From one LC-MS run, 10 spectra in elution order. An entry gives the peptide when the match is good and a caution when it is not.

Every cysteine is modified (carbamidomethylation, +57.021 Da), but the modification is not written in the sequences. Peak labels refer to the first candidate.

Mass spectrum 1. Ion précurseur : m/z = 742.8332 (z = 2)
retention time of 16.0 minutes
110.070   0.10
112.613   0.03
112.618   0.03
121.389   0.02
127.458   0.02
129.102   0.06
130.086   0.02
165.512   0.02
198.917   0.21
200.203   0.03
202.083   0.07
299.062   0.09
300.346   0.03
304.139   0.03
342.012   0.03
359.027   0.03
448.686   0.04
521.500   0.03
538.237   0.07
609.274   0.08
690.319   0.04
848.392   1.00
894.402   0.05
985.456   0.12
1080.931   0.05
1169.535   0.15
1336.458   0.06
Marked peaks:
- y7+, 848.392
- y8+ +H, 985.456
- y10+ +PS, 1169.535
- b2+ +NS, 202.083
- imm H, 110.070
Call: NSNPSHPVTESCR
Certainty: fairly confident, 90%
Elemental formula: C58H93N21O23S; Precursor error: +3.0 ppm; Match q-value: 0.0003

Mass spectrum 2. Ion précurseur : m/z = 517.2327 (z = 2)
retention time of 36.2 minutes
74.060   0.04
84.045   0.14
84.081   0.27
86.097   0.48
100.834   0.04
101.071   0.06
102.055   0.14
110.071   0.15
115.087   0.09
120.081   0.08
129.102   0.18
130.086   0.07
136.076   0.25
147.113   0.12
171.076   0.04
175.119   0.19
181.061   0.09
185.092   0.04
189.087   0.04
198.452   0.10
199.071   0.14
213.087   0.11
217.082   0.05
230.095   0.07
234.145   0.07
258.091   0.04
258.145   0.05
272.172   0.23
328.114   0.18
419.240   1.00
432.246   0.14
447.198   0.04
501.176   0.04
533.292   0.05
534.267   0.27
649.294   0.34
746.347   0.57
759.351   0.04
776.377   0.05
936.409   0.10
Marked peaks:
- y1+ +R, 175.119
- y3+ +PF, 419.240
- y4+ +D, 534.267
- y5+ +D, 649.294
- y6+ +P, 746.347
- b2+ +ES, 217.082
- b2-H2O+, 199.071
- a1+, 102.055
- a2+, 189.087
- int PD-CO, 185.092
- int PD, 213.087
- int PDD, 328.114
- imm E-H2O, 84.045
- imm F, 120.081
Call: ESAPDDPFR
Certainty: confident, 99%
Elemental formula: C44H64N12O17; Precursor error: -0.4 ppm; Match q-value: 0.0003

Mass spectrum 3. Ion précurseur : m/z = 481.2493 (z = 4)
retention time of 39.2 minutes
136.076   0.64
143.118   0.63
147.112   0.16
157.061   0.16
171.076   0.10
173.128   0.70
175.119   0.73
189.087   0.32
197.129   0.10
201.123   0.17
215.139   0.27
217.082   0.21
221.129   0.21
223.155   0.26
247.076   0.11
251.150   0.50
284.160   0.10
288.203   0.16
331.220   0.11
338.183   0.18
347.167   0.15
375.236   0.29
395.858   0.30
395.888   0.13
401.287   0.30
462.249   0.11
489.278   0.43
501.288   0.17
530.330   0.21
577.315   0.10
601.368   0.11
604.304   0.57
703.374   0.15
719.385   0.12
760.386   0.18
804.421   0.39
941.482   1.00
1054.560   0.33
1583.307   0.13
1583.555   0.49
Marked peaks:
- y1+ +R, 175.119
- y3+ +TV, 375.236
- y4+ +N, 489.278
- y5+ +D, 604.304
- y6+ +V, 703.374
- y7+ +T, 804.421
- y8+ +H, 941.482
- y9+ +I, 1054.560
- int SLH, 338.183
Call: NSLSESLHIHTVDNTVR
Certainty: confident, 99%
Elemental formula: C80H132N26O29; Precursor error: +1.4 ppm; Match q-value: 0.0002

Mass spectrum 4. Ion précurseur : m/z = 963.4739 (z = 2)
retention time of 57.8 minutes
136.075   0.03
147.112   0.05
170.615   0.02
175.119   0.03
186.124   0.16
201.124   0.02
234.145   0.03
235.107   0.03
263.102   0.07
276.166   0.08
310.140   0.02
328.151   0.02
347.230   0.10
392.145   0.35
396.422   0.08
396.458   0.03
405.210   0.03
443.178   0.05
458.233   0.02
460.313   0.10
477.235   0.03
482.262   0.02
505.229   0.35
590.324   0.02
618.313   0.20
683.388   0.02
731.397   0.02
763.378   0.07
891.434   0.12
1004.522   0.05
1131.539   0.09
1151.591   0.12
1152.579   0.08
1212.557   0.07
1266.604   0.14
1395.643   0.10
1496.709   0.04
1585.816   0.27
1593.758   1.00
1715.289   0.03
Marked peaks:
- y1+ +R, 175.119
- y2+ +T, 276.166
- y3+ +E, 405.210
- y6+ +CVV, 763.378
- y7+ +Q, 891.434
- y8+ +L, 1004.522
- y9+ +F, 1151.591
- y10+ +D, 1266.604
- y11+ +E, 1395.643
- y12+ +T, 1496.709
- y13+ +P, 1593.758
- int GK, 186.124
- int DF-CO, 235.107
- int DF, 263.102
- int PTE-H2O, 310.140
- int PTE, 328.151
- int EDF, 392.145
- int PTED, 443.178
- int EDFL, 505.229
Call: FGKPTEDFLQCVVETR
Certainty: confident, 99%
Elemental formula: C85H132N22O27S; Precursor error: -1.1 ppm; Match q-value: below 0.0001

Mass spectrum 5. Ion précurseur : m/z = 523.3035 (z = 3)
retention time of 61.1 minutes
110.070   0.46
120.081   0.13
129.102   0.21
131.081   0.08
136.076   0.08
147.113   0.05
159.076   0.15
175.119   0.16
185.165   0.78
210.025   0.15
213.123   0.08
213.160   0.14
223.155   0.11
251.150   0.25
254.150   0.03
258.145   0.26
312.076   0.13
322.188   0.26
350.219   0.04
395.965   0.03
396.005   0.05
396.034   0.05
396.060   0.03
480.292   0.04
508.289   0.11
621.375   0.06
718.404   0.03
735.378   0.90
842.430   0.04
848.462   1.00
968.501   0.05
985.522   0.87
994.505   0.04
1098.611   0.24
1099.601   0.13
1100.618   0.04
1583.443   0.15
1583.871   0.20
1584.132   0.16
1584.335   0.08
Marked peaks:
- y1+ +R, 175.119
- y2+ +F, 322.188
- y6+, 735.378
- y7+ +L, 848.462
- y8+ +H, 985.522
- y9+ +L, 1098.611
- b2+ +VI, 213.160
- y8-NH3+, 968.501
- a2+, 185.165
- int SA-CO, 131.081
- int SA, 159.076
- int LH-CO, 223.155
- int LH, 251.150
- int SAV, 258.145
- int VLH, 350.219
- imm H, 110.070
- imm F, 120.081
Call: VISAVLHLGNLEFR
Certainty: confident, 99%
Elemental formula: C72H118N20O19; Precursor error: +0.3 ppm; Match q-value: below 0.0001

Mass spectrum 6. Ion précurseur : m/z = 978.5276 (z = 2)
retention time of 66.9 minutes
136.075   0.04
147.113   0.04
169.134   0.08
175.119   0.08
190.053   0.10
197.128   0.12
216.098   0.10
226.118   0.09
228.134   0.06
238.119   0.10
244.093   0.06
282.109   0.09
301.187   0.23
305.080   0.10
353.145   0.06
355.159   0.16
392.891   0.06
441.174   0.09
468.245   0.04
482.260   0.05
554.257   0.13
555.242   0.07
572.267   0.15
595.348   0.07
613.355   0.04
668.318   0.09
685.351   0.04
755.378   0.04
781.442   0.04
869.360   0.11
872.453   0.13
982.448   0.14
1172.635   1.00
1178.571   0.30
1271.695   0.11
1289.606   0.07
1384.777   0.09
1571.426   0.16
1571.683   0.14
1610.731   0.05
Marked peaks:
- y1+ +K, 147.113
- y3+ +PG, 301.187
- y11+, 1172.635
- y12+ +V, 1271.695
- y13+ +L, 1384.777
- b2+ +EN, 244.093
- b5+ +TNI, 572.267
- b6+ +L, 685.351
- b4-H2O+, 441.174
- b5-H2O+, 554.257
- b5-NH3+, 555.242
- b6-NH3+, 668.318
- a2+, 216.098
- int VP-CO, 169.134
- int VP, 197.128
- int NI, 228.134
- int PLTSTL, 613.355
Call: ENTNILVPLTSTLCVPGK
Certainty: fairly confident, 90%
Elemental formula: C85H146N22O28S; Precursor error: +0.5 ppm; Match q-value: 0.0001

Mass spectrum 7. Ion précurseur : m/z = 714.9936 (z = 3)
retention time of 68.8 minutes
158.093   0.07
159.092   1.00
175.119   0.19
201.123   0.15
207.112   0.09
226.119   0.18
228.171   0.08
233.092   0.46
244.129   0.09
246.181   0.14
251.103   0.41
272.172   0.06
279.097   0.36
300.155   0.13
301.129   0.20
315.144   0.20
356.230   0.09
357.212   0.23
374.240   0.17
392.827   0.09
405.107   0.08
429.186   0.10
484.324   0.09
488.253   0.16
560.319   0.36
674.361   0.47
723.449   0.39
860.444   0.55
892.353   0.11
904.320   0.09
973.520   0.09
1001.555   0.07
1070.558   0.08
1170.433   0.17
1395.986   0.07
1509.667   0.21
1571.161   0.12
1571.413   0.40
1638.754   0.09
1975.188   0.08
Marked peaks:
- y2+ +VK, 246.181
- y3+ +Q, 374.240
- y4+ +W, 560.319
- y5+ +N, 674.361
- y6+ +W, 860.444
- y7+ +L, 973.520
- b2+ +YD, 279.097
- b9+, 1170.433
- y2-H2O+, 228.171
- y3-H2O+, 356.230
- y3-NH3+, 357.212
- a2+, 251.103
- int DK, 244.129
- int WN, 301.129
- int WQ, 315.144
- int CED, 405.107
- int NWQ, 429.186
- int IDKM, 488.253
- imm W, 159.092
Call: YDIDKMCEDLWNWQVK
Certainty: fairly confident, 90%
Elemental formula: C96H139N23O29S2; Precursor error: +1.8 ppm; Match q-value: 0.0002

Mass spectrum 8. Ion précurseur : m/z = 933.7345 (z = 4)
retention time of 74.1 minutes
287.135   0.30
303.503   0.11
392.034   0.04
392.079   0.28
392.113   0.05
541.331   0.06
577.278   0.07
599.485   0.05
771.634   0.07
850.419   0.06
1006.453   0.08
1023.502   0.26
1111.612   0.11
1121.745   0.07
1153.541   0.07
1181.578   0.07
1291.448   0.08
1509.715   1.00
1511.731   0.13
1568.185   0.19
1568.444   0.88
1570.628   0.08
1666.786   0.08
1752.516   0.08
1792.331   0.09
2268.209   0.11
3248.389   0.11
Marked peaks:
- y4+, 577.278
- y8+, 1023.502
- b3+ +TNA, 287.135
- b11+, 1111.612
Call: TNAINAVKLGELLNNSTLQDIPNFQGFNKELCR
Certainty: tentative, 60%

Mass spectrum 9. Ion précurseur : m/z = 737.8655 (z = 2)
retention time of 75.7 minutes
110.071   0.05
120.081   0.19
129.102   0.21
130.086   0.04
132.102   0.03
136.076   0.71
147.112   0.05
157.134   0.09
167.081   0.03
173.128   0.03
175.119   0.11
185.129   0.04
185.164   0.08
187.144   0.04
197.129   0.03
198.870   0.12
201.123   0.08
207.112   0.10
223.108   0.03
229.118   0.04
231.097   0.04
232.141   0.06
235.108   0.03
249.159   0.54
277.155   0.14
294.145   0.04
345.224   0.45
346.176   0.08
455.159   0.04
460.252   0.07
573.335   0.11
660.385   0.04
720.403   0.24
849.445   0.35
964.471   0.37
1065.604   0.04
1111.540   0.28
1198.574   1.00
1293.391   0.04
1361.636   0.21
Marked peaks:
- y1+ +R, 175.119
- y2+ +G, 232.141
- y3+ +L, 345.224
- y4+ +D, 460.252
- y5+ +L, 573.335
- y6+ +F, 720.403
- y7+ +E, 849.445
- y8+ +D, 964.471
- y9+ +F, 1111.540
- y10+ +S, 1198.574
- y11+ +Y, 1361.636
- b2+ +IY, 277.155
- b3-H2O+, 346.176
- a2+, 249.159
- int LD-CO, 201.123
- int SF-CO, 207.112
- int LD, 229.118
- int SF, 235.108
- imm F, 120.081
- imm Y, 136.076
Call: IYSFDEFLDLGR
Certainty: confident, 99%
Elemental formula: C69H99N15O21; Precursor error: +1.7 ppm; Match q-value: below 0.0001

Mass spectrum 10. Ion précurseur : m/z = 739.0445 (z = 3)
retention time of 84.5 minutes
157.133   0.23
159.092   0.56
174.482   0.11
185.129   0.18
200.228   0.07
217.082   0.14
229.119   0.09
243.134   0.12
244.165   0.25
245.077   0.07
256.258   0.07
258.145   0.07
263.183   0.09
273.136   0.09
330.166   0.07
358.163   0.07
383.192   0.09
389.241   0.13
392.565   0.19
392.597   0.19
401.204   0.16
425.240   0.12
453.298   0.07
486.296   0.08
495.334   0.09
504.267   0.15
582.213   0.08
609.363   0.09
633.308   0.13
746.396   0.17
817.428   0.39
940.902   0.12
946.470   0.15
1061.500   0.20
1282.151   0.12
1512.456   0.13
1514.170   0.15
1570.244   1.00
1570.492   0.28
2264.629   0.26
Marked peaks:
- y3+ +LEK, 389.241
- y4+ +D, 504.267
- y5+ +E, 633.308
- y6+ +L, 746.396
- y7+ +A, 817.428
- y8+ +E, 946.470
- y9+ +D, 1061.500
- b2+ +LA, 185.129
- b4+ +SE, 401.204
- y2-H2O+, 258.145
- b4-H2O+, 383.192
- b6-H2O+, 609.363
- a2+, 157.133
- a3+, 244.165
- int SE, 217.082
- int DL, 229.119
- int EI, 243.134
- int DE, 245.077
- int SEI, 330.166
- int LED, 358.163
- imm W, 159.092
Call: LASEILVQNWDEALEDLEK
Certainty: confident, 99%
Elemental formula: C98H155N23O35; Precursor error: +2.7 ppm; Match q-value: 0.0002

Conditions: The sample was prepared from Schistosoma mansoni. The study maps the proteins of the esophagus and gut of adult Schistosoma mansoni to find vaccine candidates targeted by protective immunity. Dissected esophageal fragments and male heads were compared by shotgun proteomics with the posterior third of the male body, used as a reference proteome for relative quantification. Recorded for this sample: material: esophageal fragment; time: adult, 45 days after mouse infection. enzyme=trypsin.